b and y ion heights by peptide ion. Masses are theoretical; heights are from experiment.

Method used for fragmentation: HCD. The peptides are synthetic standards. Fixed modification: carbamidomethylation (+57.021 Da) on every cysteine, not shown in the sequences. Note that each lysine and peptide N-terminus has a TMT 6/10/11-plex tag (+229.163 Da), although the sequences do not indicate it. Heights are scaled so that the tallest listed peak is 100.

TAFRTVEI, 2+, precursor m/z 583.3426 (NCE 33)
132.102 7 y_1
261.145 8 y_2
331.218 14 b_1
353.216 36 b_4(2+)
402.255 20 b_2
403.740 20 b_5(2+)
453.274 19 b_6(2+)
517.795 100 b_7(2+)
549.323 17 b_3
764.430 10 y_6
835.467 18 y_7

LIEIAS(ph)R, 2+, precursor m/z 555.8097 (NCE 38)
175.119 54 y_1
343.254 68 b_1
456.338 40 b_2
585.381 100 b_3
698.465 30 b_4
769.502 5 b_5

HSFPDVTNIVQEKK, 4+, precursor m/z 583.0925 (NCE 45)
184.118 9 b_1(2+)
227.634 11 b_2(2+)
301.168 9 b_3(2+)
349.695 1 b_4(2+)
367.229 59 b_1
367.270 11 y_2(2+)
376.276 58 y_1
407.208 37 b_5(2+)
431.792 17 y_3(2+)
454.261 100 b_2
456.742 4 b_6(2+)
473.297 8 y_8(3+)
495.821 45 y_4(2+)
507.266 2 b_7(2+)
545.355 60 y_5(2+)
601.330 88 b_3
601.897 15 y_6(2+)
658.919 13 y_7(2+)
709.443 9 y_8(2+)
733.534 7 y_2
758.977 1 y_9(2+)
813.409 63 b_5
816.490 11 y_10(2+)
862.576 8 y_3
912.478 6 b_6
990.635 8 y_4
1013.525 2 b_7
1089.703 6 y_5
1127.568 5 b_8